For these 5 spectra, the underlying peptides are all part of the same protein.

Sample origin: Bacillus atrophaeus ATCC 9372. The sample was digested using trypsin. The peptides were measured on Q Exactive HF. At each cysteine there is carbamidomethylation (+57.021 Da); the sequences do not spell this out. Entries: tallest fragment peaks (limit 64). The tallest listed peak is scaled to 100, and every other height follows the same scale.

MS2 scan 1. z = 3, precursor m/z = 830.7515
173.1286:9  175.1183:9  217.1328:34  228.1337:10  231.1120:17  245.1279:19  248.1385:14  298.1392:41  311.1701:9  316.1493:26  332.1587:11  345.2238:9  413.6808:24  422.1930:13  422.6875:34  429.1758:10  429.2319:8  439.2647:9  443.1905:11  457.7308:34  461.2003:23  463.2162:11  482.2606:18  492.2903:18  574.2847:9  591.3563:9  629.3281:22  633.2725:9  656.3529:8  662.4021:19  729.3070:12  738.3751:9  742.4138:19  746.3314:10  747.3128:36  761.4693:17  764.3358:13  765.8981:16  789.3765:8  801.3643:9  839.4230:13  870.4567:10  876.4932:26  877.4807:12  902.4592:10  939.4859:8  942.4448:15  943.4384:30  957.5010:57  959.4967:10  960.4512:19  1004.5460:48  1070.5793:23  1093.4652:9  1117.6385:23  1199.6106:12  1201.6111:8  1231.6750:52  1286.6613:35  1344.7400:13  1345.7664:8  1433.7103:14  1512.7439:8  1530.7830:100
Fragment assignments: 482.2606 y4 | 629.3281 y5 +F | 742.4138 y6 +L | 870.4567 y7 +Q | 957.5010 y8 +S | 1070.5793 y9 +I | 1199.6106 y10 +E | 1286.6613 y11 +S | 1433.7103 y12 +F | 1530.7830 y13 +P | 765.8981 y13^2 | 764.3358 b6 | 960.4512 b8 +PV | 939.4859 y8-18 | 1512.7439 y13-18 | 633.2725 b5-17 | 746.3314 b6-18 | 747.3128 b6-17 | 422.1930 b7-18^2 | 422.6875 b7-17^2 | 942.4448 b8-18 | 943.4384 b8-17 | 248.1385 a2 | 217.1328 int(PF-28) | 245.1279 int(PF) | 311.1701 int(NPV) | 332.1587 int(PFS) | 439.2647 int(KNPV) | 461.2003 int(PFSE) | 574.2847 int(PFSEI)
Candidates:
1. QFDMKNPVPFSEISQLFSTFK [secure]

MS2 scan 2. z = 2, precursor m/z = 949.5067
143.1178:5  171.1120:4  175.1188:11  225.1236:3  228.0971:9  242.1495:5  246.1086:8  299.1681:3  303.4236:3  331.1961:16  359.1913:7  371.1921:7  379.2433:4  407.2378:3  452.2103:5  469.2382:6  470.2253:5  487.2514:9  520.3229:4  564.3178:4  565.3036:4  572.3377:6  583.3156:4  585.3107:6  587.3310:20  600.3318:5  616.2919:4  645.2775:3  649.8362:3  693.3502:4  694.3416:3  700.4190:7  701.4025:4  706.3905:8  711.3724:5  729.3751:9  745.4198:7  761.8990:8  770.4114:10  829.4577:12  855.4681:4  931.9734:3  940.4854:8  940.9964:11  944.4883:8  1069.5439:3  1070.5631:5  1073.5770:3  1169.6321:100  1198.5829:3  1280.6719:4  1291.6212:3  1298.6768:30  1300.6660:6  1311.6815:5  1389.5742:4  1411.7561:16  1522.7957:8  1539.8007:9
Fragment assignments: 175.1188 y1 +R | 587.3310 y5 | 700.4190 y6 +L | 829.4577 y7 +E | 944.4883 y8 +D | 1169.6321 y10 +PK | 585.3107 y10^2 | 1298.6768 y11 +E | 649.8362 y11^2 | 1411.7561 y12 +L | 706.3905 y12^2 | 1539.8007 y13 +Q | 770.4114 y13^2 | 855.4681 y15^2 +GI | 246.1086 b3 +STG | 359.1913 b4 +I | 487.2514 b5 +Q | 600.3318 b6 +L | 729.3751 b7 +E | 1069.5439 b10 +PKD | 1198.5829 b11 +E | 1311.6815 b12 +L | 1280.6719 y11-18 | 1522.7957 y13-17 | 761.8990 y13-17^2 | 228.0971 b3-18 | 469.2382 b5-18 | 470.2253 b5-17 | 583.3156 b6-17 | 711.3724 b7-18 | 331.1961 a4 | 572.3377 a6 | 940.4854 precursor-18^2 | 940.9964 precursor-17^2 | 143.1178 int(GI-28) | 171.1120 int(GI) | 242.1495 int(IQ) | 299.1681 int(GIQ) | 371.1921 int(QLE)
Candidates:
1. STGIQLEPKDELPAMIR [secure]

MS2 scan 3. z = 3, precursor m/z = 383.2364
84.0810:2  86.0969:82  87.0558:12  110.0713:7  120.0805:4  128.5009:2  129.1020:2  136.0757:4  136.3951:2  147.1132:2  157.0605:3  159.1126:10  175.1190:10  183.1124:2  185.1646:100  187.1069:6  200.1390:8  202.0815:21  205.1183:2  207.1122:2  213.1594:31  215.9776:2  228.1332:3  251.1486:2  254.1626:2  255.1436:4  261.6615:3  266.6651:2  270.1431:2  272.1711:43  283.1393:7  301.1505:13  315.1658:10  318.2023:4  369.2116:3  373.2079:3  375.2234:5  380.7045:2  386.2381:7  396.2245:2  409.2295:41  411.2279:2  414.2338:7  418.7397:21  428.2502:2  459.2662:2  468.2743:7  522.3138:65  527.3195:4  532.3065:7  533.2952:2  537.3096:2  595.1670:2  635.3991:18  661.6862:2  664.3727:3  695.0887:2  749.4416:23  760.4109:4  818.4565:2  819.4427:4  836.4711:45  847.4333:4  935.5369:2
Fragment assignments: 175.1190 y1 +R | 272.1711 y2 +P | 409.2295 y3 +H | 205.1183 y3^2 | 522.3138 y4 +L | 261.6615 y4^2 | 635.3991 y5 +I | 318.2023 y5^2 | 749.4416 y6 +N | 375.2234 y6^2 | 836.4711 y7 +S | 418.7397 y7^2 | 935.5369 y8 +V | 468.2743 y8^2 | 213.1594 b2 +VL | 254.1626 y2-18 | 255.1436 y2-17 | 818.4565 y7-18 | 819.4427 y7-17 | 459.2662 y8-18^2 | 185.1646 a2 | 159.1126 int(VS-28) | 187.1069 int(VS) | 200.1390 int(NI-28) | 202.0815 int(SN) | 228.1332 int(NI) | 251.1486 int(LH) | 283.1393 int(VSN-18) | 301.1505 int(VSN) | 315.1658 int(SNI) | 414.2338 int(LVSN) | 428.2502 int(SNIL) | 86.0969 imm L/I | 87.0558 imm N | 110.0713 imm H
Candidates:
1. VLVSNILHPR [secure]

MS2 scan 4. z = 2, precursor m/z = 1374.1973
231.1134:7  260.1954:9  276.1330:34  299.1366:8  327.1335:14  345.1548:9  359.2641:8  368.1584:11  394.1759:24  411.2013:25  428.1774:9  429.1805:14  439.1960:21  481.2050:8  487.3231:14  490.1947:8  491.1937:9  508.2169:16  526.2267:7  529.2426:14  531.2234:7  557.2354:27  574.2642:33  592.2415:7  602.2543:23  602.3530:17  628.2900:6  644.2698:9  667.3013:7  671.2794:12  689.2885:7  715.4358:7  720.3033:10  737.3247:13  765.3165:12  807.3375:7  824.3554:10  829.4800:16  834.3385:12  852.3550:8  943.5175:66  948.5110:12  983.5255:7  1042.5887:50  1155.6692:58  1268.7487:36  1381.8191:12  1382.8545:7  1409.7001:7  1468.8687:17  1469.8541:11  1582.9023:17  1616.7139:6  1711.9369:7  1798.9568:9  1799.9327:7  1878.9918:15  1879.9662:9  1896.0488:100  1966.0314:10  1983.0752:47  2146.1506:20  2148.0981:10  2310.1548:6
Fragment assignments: 260.1954 y2 +IK | 359.2641 y3 +V | 487.3231 y4 +Q | 602.3530 y5 +D | 715.4358 y6 +I | 829.4800 y7 +N | 943.5175 y8 +N | 1042.5887 y9 +V | 1155.6692 y10 +L | 1268.7487 y11 +L | 1381.8191 y12 +L | 1468.8687 y13 +S | 1582.9023 y14 +N | 1711.9369 y15 +E | 1798.9568 y16 +S | 1896.0488 y17 +P | 948.5110 y17^2 | 1983.0752 y18 +S | 2146.1506 y19 +Y | 276.1330 b3 +AGF | 439.1960 b4 +Y | 602.2543 b5 +Y | 765.3165 b6 +Y | 852.3550 b7 +S | 1878.9918 y17-17 | 1966.0314 y18-17 | 983.5255 y18-17^2 | 834.3385 b7-18 | 411.2013 a4 | 574.2642 a5 | 737.3247 a6 | 824.3554 a7 | 299.1366 int(YY-28) | 327.1335 int(YY) | 368.1584 int(GFY) | 428.1774 int(PSEN) | 490.1947 int(YYY) | 531.2234 int(GFYY) | 628.2900 int(PSENSL)
Candidates:
1. AGFYYYSPSENSLLLVNNIDQVIK [secure]

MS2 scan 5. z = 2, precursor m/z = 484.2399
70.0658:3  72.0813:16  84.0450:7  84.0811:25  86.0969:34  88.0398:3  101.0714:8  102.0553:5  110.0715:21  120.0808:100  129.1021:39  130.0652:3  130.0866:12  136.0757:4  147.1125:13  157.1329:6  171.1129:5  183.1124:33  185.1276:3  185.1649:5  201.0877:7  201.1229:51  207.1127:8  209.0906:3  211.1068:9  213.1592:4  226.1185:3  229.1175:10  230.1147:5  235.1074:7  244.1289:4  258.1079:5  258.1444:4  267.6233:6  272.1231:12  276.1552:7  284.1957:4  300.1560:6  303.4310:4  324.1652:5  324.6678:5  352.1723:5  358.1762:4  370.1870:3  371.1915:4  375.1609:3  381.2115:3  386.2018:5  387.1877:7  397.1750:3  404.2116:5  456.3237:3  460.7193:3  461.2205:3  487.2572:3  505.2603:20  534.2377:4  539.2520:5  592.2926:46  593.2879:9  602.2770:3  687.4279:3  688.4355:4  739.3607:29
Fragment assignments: 147.1125 y1 +K | 276.1552 y2 +E | 404.2116 y3 +Q | 505.2603 y4 +T | 592.2926 y5 +S | 739.3607 y6 +F | 370.1870 y6^2 | 229.1175 b2 +EV | 129.1021 y1-18 | 130.0866 y1-17 | 258.1444 y2-18 | 386.2018 y3-18 | 387.1877 y3-17 | 244.1289 y4-18^2 | 211.1068 b2-18 | 358.1762 b3-18 | 102.0553 a1 | 201.1229 a2 | 207.1127 int(FS-28) | 230.1147 int(TQ) | 235.1074 int(FS) | 258.1079 int(QE) | 72.0813 imm V | 84.0450 imm E-18 | 84.0811 imm K-17 | 101.0714 imm Q | 120.0808 imm F
Candidates:
1. EVFSTQEK [secure]

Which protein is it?
Nitroreductase domain-containing protein (BATR1942_19600, A0ABM5M415).

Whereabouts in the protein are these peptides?
VLVSNILHPR (76-85), EVFSTQEK (86-93), STGIQLEPKDELPAMIR (127-143), QFDMKNPVPFSEISQLFSTFK (150-170), AGFYYYSPSENSLLLVNNIDQVIK (206-229).

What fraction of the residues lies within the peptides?
80 of 325 residues; coverage 25%.